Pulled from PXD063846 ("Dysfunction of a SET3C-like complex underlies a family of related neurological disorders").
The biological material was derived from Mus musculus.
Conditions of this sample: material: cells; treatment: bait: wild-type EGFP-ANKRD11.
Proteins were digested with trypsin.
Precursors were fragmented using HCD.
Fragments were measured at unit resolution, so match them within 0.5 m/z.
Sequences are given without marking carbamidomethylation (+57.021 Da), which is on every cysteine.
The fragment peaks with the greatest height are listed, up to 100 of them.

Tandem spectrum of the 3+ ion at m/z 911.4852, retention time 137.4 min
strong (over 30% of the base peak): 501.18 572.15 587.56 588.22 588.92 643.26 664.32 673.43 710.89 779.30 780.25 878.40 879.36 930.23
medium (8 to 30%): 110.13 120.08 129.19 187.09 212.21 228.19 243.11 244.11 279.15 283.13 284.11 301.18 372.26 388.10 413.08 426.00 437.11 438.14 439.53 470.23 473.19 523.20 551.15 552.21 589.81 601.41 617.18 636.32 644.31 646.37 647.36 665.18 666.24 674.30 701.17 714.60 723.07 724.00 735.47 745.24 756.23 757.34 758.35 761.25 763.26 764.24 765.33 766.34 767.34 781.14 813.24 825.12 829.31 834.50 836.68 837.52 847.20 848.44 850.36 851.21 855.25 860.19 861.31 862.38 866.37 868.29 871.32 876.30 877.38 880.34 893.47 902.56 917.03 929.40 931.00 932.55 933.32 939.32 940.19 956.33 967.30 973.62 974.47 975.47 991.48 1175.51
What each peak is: none
Best hit: unknown
Measured neutral mass: 2731.434 Da